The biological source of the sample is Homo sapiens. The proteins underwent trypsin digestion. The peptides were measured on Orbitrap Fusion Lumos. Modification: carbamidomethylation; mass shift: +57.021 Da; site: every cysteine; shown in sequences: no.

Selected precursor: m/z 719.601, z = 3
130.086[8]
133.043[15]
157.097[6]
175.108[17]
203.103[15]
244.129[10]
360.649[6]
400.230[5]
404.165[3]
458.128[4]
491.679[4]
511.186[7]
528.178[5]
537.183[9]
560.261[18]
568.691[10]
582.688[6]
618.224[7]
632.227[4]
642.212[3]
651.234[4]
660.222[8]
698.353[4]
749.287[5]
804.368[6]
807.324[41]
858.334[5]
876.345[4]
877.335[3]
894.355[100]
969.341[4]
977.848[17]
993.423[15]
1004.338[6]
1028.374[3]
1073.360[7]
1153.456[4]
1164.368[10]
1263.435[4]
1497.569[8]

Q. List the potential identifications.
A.
1. TTCCHPSCCVSSCCRPQ 99%

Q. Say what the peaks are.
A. 894.355 -> y7+; 807.324 -> y6+; 560.261 -> y4+; 175.108 -> a2+; 977.848 -> y15++; 993.423 -> y8+; 133.043 -> imm. C(cam); 203.103 -> b2+; 1164.368 -> b9+; 244.129 -> y2+; 660.222 -> b5+; 1497.569 -> y12+; 1004.338 -> b8+; 582.688 -> b9++; 360.649 -> y5++; 749.287 -> y12++; 400.230 -> y3+; 458.128 -> int CCH; 969.341 -> y15-NH3++; 1153.456 -> y9+; 632.227 -> b10++; 876.345 -> y7-H2O+; 1263.435 -> b10+; 1028.374 -> y16++; 404.165 -> y6++; 877.335 -> y7-NH3+; 642.212 -> b5-H2O+

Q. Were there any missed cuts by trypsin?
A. None present.

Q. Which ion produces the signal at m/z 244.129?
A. What appears at m/z 244.129 is y2+, namely the last 2 residues (PQ), charge 1+.